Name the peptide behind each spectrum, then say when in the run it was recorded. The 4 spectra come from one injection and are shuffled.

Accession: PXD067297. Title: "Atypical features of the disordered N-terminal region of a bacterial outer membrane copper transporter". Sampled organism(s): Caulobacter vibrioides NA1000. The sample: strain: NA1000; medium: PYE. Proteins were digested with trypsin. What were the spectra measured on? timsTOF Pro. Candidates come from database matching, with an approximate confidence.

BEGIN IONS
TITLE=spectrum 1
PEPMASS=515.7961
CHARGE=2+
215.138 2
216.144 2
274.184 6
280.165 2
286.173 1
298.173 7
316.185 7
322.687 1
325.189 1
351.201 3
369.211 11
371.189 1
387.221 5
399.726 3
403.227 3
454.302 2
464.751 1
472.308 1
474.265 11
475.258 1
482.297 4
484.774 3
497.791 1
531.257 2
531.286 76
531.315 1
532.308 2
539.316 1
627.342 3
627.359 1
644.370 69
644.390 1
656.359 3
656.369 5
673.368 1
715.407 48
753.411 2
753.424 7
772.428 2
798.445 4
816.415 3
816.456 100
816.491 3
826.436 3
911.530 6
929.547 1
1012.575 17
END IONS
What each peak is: y8 = 816.46 | y5 = 531.29 | y6 = 644.37 | y7 = 715.41 | b4-H2O = 369.21 | y4 = 474.27 | b3-H2O = 298.17 | b3 = 316.19 | y9-H2O = 911.53 | y2 = 274.18 | b4 = 387.22 | y8-H2O = 798.45 | b5-H2O = 482.30 | y8-H2O²⁺ = 399.73 | y3 = 403.23 | y6-NH3 = 627.34 | b2 = 215.14 | LTA internal = 286.17 | y6²⁺ = 322.69 | y9 = 929.55 | b6-H2O = 539.32 | LGAE internal = 371.19
Rank 1: TLTALGAEVR - 99%
Recorded at 28.2 min

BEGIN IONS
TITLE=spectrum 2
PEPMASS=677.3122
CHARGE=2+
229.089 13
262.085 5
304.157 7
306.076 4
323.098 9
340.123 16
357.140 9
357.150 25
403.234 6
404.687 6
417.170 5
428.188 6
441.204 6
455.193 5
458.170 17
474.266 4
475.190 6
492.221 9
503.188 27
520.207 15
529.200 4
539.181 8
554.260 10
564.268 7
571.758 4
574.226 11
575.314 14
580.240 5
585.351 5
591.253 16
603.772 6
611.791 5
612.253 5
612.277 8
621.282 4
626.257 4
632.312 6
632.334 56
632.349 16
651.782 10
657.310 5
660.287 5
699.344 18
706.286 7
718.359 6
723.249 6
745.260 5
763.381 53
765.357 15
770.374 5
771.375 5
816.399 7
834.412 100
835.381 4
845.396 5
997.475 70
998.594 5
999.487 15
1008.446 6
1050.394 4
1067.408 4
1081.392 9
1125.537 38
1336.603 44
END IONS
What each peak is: y8 = 834.41 | y9 = 997.48 | y6 = 632.33 | y7 = 763.38 | y10 = 1125.54 | b4-NH3 = 503.19 | b3 = 357.15 | b5 = 591.25 | b3-NH3 = 340.12 | b4 = 520.21 | y5 = 575.31 | b2 = 229.09 | b5-NH3 = 574.23 | y10-H2O²⁺ = 554.26 | a4 = 492.22 | y2 = 304.16 | y8-H2O = 816.40 | y3 = 403.23 | y11-NH3²⁺ = 611.79 | y4 = 474.27
Rank 1: NNQYAMGTAVER - 99%
Recorded at 21.5 min

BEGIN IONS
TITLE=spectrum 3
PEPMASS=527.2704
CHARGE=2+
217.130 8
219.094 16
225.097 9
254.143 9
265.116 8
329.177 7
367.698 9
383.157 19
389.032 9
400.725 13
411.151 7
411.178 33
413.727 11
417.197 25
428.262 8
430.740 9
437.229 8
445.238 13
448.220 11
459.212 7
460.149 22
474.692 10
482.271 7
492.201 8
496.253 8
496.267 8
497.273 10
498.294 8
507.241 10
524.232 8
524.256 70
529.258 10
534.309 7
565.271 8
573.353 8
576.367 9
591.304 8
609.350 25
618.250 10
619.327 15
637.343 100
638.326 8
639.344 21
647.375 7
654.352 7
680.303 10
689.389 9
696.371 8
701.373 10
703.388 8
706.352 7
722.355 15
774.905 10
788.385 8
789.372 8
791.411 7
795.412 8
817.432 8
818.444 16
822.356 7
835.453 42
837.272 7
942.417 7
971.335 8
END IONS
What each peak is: b5 = 637.34 | b4 = 524.26 | b7 = 835.45 | b3 = 411.18 | a5 = 609.35 | y4 = 417.20 | y2 = 219.09 | b5-H2O = 619.33 | b2 = 225.10 | b6²⁺ = 367.70 | b7-H2O = 817.43 | HWL internal = 437.23 | a4 = 496.27
Rank 1: SHWLIPTAE - 98%
Recorded at 38.1 min

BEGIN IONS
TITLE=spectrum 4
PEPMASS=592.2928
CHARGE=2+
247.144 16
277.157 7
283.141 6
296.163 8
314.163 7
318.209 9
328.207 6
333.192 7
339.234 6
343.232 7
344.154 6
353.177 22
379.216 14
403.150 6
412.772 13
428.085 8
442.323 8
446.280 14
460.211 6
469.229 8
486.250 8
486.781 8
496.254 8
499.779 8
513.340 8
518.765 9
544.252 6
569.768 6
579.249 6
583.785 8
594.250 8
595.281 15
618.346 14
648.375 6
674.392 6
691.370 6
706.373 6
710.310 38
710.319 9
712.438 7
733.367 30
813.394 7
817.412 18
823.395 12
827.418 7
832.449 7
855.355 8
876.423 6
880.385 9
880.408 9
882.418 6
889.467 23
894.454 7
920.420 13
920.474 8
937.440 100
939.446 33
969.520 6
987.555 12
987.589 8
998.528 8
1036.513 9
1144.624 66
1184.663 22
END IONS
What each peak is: y9 = 937.44 | y6 = 710.31 | b2 = 247.14 | y5 = 595.28 | y3 = 379.22 | y9-NH3 = 920.42 | y7 = 823.40 | y10 = 1036.51 | y8 = 880.41 | y10²⁺ = 518.77 | parent-NH3²⁺ = 583.79 | y9²⁺ = 469.23 | y9-H2O²⁺ = 460.21
Rank 1: FVGGLDTDFGR - 99%
Recorded at 34.4 min